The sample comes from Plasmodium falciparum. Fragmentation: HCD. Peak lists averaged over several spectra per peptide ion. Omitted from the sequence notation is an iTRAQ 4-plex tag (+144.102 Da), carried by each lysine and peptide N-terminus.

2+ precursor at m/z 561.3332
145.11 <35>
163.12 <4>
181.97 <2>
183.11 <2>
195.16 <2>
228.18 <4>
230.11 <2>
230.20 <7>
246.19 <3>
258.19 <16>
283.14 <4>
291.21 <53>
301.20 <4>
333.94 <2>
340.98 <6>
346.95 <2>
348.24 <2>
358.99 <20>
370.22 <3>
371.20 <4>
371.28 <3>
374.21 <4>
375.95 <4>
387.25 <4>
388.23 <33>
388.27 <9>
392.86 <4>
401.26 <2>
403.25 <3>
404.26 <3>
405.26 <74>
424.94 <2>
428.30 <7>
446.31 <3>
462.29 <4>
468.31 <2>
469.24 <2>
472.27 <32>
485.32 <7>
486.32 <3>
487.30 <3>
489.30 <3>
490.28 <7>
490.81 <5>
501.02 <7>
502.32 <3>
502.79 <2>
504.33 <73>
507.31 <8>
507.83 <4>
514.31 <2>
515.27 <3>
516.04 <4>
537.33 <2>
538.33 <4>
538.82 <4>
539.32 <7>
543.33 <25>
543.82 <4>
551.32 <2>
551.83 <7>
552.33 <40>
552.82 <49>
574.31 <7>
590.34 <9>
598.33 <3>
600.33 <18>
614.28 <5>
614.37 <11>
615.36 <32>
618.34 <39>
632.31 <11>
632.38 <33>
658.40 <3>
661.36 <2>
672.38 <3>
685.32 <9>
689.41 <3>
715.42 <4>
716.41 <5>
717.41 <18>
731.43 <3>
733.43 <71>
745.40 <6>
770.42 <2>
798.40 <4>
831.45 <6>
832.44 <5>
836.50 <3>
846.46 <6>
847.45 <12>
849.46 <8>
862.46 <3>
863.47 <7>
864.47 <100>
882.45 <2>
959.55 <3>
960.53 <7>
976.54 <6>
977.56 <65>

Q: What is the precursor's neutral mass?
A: Neutral mass = 2 × (m/z − 1.00728) = 1120.652 Da.

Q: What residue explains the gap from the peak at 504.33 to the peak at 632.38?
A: Observed 128.05, residue mass 128.06, matched to glutamine (Q).

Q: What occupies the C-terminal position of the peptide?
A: K, that is, lysine.

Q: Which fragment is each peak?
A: 291.21 [y1 +K]; 405.26 [y2 +N]; 504.33 [y3 +V]; 632.38 [y4 +Q]; 733.43 [y5 +T]; 864.47 [y6 +M]; 258.19 [b1 +I]; 490.28 [b3 +MT]; 618.34 [b4 +Q]; 717.41 [b5 +V]; 831.45 [b6 +N]; 387.25 [y2-H2O]; 388.23 [y2-NH3]; 486.32 [y3-H2O]; 487.30 [y3-NH3]; 614.37 [y4-H2O]; 615.36 [y4-NH3]; 715.42 [y5-H2O]; 716.41 [y5-NH3]; 846.46 [y6-H2O]; 847.45 [y6-NH3]; 472.27 [b3-H2O]; 600.33 [b4-H2O]; 230.20 [a1]; 462.29 [a3]; 590.34 [a4]; 689.41 [a5]; 552.33 [precursor-H2O++]; 552.82 [precursor-NH3++]; 230.11 [TQ internal]; 145.11 [tag ion]

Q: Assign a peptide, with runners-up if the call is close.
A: IMTQVNK, probability 0.99